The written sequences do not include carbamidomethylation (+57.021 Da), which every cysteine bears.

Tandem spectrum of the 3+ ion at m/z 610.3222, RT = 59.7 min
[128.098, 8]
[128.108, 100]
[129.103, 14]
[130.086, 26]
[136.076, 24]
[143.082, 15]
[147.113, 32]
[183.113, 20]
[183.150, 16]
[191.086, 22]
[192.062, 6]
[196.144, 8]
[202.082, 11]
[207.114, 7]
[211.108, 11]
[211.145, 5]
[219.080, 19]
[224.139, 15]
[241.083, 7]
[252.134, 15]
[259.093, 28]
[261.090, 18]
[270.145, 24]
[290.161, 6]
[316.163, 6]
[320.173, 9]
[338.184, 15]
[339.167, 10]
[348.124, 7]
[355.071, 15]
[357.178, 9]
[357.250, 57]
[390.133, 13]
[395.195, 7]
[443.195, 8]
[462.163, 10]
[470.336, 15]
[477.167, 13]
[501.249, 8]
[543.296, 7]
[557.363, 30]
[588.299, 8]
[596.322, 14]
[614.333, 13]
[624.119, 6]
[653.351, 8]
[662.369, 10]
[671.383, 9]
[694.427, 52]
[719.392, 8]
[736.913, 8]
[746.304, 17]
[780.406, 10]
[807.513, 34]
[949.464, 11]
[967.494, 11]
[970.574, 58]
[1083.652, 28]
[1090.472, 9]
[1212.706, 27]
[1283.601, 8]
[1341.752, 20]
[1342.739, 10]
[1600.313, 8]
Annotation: 147.113: y1; 357.250: y3; 470.336: y4; 557.363: y5; 694.427: y6; 807.513: y7; 970.574: y8; 1083.652: y9; 1212.706: y10; 1341.752: y11; 671.383: y11 2+; 780.406: y13 2+; 270.145: b2; 357.178: b3; 746.304: b6; 129.103: y1-H2O; 130.086: y1-NH3; 662.369: y11-H2O 2+; 252.134: b2-H2O; 339.167: b3-H2O; 128.108: a1; 183.150: int. LP-CO; 191.086: int. SM-CO; 202.082: int. NS; 211.145: int. LP; 219.080: int. SM; 241.083: int. EE-H2O; 259.093: int. EE; 261.090: int. ME; 320.173: int. LHS-H2O; 338.184: int. LHS; 348.124: int. SME; 390.133: int. MEE; 477.167: int. SMEE; 501.249: int. YLHS; 136.076: imm(Y)
Putative IDs:
#1 [+42.0106]-INSMEEIYLHSLPIK [0.85]
Mods: acetylation on the N-terminus | Theoretical neutral mass: 1827.9441 Da | Mass error: +0.4 ppm | Intensity explained: 75% | Bonds covered: 12 of 14 | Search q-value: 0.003 | From protein: Small ribosomal subunit protein uS5 (FUG_LOCUS289739, A0A2H3FY04) | Order taken from the database: I1-N2, P13-I14

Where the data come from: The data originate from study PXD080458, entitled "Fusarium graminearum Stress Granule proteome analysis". Organism(s): Fusarium graminearum. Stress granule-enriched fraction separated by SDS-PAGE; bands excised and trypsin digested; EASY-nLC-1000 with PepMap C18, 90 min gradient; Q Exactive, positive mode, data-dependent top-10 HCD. Sample conditions: extract: stress granule-enriched fraction. The protease here was trypsin. Spectra were acquired on Q Exactive.